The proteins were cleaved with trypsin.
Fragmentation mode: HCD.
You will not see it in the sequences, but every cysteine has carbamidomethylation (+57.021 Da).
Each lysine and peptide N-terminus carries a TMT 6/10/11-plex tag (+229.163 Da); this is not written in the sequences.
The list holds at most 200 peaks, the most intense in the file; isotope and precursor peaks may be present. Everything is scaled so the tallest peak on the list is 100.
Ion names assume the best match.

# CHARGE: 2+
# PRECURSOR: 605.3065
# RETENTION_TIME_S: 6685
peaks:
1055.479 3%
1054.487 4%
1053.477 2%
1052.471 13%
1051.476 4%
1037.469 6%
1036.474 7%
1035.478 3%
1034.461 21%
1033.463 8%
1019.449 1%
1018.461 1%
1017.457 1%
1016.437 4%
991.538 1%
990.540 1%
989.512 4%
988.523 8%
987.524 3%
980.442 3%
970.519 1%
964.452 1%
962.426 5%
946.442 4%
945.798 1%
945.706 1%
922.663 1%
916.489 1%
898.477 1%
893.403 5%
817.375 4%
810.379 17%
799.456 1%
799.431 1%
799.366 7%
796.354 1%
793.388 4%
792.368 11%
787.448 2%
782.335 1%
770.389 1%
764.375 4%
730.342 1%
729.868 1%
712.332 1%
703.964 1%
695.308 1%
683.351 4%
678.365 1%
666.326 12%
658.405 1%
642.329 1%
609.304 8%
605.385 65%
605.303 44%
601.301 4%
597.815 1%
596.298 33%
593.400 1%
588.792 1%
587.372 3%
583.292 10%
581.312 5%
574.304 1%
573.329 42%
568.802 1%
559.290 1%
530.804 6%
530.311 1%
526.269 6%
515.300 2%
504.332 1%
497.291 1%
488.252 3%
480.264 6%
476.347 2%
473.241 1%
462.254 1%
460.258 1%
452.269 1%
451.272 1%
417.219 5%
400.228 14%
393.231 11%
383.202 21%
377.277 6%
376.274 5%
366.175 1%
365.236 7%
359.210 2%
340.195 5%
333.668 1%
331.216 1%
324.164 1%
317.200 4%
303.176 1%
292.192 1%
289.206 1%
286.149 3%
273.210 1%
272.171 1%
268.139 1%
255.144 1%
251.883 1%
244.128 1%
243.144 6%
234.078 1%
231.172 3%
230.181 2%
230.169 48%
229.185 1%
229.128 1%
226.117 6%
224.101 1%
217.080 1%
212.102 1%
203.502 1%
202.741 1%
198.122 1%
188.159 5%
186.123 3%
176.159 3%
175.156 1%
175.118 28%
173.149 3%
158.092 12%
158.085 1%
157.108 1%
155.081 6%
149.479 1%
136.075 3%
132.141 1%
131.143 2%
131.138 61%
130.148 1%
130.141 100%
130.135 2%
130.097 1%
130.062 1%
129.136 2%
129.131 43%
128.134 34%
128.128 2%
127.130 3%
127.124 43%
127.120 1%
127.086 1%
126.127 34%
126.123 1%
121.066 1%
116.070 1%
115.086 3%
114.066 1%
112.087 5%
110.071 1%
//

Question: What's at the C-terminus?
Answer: R, arginine.

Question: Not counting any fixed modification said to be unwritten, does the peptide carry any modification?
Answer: No modifications to list.

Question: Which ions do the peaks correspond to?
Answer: 175.118 -> y1, 303.176 -> y2, 417.219 -> y3, 695.308 -> y5, 796.354 -> y6, 893.403 -> y7, 317.200 -> b1, 515.300 -> b3, 678.365 -> b4, 793.388 -> b5, 157.108 -> y1-H2O, 158.092 -> y1-NH3, 286.149 -> y2-NH3, 497.291 -> b3-H2O, 289.206 -> a1, 596.298 -> precursor-H2O²⁺, 605.303 -> precursor²⁺, 112.087 -> Imm-R-NH3, 136.075 -> Imm-Y, 230.169 -> tag ion, 126.123 -> tag reporter, 126.127 -> tag reporter, 127.120 -> tag reporter, 127.124 -> tag reporter, 127.130 -> tag reporter, 128.128 -> tag reporter, 128.134 -> tag reporter, 129.131 -> tag reporter, 129.136 -> tag reporter, 130.135 -> tag reporter, 130.141 -> tag reporter, 130.148 -> tag reporter, 131.138 -> tag reporter, 131.143 -> tag reporter, 132.141 -> tag reporter iso1, 231.172 -> tag ion iso1

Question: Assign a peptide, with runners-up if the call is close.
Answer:
1. SPTYDNQR: 99%

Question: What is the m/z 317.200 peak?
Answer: The identity of the m/z 317.200 peak is b1: the first residue (S), charge 1+.

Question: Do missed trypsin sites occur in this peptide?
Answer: Count: 0.